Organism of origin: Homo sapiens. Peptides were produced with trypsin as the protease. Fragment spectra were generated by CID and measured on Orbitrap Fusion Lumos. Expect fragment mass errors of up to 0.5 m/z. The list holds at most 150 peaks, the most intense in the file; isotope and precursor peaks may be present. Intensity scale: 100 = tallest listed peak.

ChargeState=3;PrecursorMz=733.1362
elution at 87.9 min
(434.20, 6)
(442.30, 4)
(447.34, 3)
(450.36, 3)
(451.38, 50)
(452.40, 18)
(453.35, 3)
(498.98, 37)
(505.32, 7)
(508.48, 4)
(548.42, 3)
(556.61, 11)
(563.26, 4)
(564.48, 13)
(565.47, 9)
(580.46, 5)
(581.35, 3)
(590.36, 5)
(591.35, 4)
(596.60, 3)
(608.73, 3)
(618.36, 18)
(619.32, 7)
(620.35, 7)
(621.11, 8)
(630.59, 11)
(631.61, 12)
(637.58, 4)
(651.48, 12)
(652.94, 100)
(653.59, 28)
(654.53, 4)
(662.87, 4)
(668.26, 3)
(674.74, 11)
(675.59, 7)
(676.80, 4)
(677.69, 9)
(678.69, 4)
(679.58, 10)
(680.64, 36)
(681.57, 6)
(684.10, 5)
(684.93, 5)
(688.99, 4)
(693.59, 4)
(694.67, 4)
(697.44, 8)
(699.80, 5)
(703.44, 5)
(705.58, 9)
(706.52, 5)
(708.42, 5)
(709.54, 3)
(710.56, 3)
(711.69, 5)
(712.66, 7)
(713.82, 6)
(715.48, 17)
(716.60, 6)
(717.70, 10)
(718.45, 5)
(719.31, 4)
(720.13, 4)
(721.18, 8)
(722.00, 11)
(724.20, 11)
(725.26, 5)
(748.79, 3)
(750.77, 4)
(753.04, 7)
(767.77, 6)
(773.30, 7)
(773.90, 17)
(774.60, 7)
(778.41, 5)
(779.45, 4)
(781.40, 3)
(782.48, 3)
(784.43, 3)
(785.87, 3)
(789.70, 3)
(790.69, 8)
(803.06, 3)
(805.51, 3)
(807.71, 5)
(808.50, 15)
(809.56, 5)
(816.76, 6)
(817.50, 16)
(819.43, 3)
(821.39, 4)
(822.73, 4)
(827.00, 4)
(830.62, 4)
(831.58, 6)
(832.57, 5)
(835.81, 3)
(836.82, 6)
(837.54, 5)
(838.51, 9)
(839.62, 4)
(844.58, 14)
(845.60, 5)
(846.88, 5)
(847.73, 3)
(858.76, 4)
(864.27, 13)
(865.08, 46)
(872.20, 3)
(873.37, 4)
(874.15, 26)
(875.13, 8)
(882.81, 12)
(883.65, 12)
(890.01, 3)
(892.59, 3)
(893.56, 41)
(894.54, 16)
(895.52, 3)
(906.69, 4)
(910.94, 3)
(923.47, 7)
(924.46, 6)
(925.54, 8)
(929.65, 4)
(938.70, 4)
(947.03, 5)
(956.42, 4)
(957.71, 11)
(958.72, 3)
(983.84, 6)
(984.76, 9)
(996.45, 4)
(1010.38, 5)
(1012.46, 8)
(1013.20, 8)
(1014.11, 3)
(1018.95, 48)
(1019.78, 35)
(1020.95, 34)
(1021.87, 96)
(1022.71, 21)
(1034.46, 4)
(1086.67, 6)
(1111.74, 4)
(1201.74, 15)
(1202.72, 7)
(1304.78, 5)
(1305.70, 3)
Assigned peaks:
| m/z | ion |
|---|---|
| 451.38 | y1 |
| 452.40 | y1 isotope |
| 498.98 | y3²⁺ |
| 505.32 | b2 |
| 556.61 | y4²⁺ |
| 618.36 | b3 |
| 619.32 | b3 isotope |
| 677.69 | y6²⁺ |
| 844.58 | b5 |
| 845.60 | b5 isotope |
| 865.08 | b10-H2O²⁺ |
| 882.81 | y10²⁺ |
| 957.71 | b6 |
| 958.72 | b6 isotope |
| 1086.67 | b7 |
| 1111.74 | y4 |
| 1201.74 | b8 |
| 1202.72 | b8 isotope |
What it could be:
* (tmtpro)-EALLLLEDIK(tmtpro)K(tmtpro) - firm, 99%
Modifications: a TMTpro tag on the N-terminus, a TMTpro tag on K10 and a TMTpro tag on K11
Calculated monoisotopic mass: 2196.3915 Da
Mass error: -2.1 ppm
Neutral mass: 2196.387 Da
Order not fixed by the main ion series: I9-K10